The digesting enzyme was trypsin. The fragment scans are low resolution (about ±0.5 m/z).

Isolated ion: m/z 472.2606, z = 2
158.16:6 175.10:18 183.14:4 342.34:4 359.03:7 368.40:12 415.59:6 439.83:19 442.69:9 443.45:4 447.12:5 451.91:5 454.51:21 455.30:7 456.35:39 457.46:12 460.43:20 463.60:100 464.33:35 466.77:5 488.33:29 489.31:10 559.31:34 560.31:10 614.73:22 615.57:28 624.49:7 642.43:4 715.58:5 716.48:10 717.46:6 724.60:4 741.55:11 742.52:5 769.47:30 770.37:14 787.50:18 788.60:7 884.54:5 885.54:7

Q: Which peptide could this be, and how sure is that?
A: RAMEAPLR 0.99

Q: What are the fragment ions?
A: 175.10 y_1; 456.35 y_4; 716.48 y_6; 787.50 y_7; 488.33 b_4; 559.31 b_5; 769.47 b_7; 158.16 y_1-NH3; 342.34 b_3-NH3; 463.60 precursor-H2O++; 457.46 y_4 iso1; 489.31 b_4 iso1; 560.31 b_5 iso1; 770.37 b_7 iso1; 788.60 y_7 iso1

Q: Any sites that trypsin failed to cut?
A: The chain stayed uncut after R1, which makes 1.

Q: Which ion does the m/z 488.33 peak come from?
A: m/z 488.33 is due to b_4, that is, the first 4 residues (RAME), charge 1+.